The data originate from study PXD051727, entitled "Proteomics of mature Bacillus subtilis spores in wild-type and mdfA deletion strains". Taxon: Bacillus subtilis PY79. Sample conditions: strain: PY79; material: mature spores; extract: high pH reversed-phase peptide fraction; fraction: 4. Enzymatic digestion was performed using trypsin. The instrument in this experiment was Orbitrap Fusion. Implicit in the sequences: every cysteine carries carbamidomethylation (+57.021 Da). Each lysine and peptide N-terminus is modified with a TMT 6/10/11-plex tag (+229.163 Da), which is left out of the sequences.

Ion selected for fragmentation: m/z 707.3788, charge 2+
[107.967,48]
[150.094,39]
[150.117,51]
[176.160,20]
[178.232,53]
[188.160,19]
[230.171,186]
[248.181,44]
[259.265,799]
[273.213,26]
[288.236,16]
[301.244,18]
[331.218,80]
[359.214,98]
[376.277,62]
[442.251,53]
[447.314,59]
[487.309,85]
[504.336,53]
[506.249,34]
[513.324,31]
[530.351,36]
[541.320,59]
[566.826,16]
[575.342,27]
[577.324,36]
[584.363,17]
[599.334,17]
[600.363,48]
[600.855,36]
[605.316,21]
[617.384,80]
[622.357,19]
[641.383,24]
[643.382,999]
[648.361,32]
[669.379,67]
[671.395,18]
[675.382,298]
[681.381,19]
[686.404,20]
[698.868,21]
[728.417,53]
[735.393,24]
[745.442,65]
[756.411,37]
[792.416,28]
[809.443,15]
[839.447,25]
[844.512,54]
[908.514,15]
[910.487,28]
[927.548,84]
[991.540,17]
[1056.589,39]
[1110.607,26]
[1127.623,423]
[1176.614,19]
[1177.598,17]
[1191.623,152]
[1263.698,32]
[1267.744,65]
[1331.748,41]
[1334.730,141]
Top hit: EM(ox)VQSM(ox)AK [high, 90%]
Molecular formula: C53[13C]8H106N12[15N]2O19S2; Monoisotopic mass: 1412.7409 Da; Error: +1.5 ppm; Source protein: Bifunctional malic/malolactic enzyme (ytsJ, O34962); Neutral mass: 1412.743 Da; Stretches of unproven order: S5-M6
Peak annotations:
230.171,whole tag
331.218,a1
359.214,b1
376.277,y1
442.251,b2-CH4SO
447.314,y2
506.249,b2
530.351,y3-CH4SO
541.320,b3-CH4SO
577.324,a3
605.316,b3
617.384,y4-CH4SO
669.379,b4-CH4SO
675.382,prec-CH4SO^2+
681.381,y4
698.868,prec-NH3^2+
745.442,y5-CH4SO
756.411,b5-CH4SO
792.416,y5-NH3
809.443,y5
844.512,y6-CH4SO
908.514,y6
991.540,y7-CH4SO